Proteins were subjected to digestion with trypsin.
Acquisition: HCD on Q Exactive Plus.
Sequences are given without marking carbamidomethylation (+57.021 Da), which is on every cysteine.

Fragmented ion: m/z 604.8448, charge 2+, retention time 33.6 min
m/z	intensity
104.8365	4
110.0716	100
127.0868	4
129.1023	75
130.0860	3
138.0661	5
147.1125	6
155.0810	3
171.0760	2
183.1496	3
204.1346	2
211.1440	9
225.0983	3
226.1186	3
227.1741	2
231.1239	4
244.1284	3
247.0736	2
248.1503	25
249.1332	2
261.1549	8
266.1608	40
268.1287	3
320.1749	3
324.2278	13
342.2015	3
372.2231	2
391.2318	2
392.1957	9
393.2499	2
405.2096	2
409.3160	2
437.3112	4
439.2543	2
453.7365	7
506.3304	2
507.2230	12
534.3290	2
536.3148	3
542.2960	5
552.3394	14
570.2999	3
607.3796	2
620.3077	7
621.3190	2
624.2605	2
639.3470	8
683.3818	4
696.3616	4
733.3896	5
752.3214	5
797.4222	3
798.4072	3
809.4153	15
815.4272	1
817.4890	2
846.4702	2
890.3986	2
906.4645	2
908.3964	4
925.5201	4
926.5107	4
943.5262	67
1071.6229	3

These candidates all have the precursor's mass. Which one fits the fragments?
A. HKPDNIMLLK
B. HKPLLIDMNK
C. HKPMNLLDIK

B, namely HKPLLIDMNK. How many b and y ions does each candidate match? 6 for A, 12 for B and 6 for C.

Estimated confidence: high, 99%
Fragment annotation: 110.0716 [Imm-H] | 129.1023 [y1-H2O] | 943.5262 [y8] | 266.1608 [b2] | 248.1503 [b2-H2O] | 552.3394 [int(PLLID)] | 324.2278 [int(PLL)] | 507.2230 [y4] | 211.1440 [int(PL)] | 392.1957 [y3] | 261.1549 [y2] | 620.3077 [y5] | 147.1125 [y1] | 733.3896 [y6] | 925.5201 [y8-H2O] | 683.3818 [int(PLLIDM)] | 437.3112 [int(PLLI)] | 536.3148 [y9^2] | 1071.6229 [y9] | 183.1496 [int(PL-CO)] | 130.0860 [y1-NH3] | 244.1284 [y2-NH3] | 342.2015 [int(LID)] | 846.4702 [y7] | 249.1332 [b2-NH3] | 817.4890 [b7] | 247.0736 [int(DM)] | 227.1741 [int(LL)]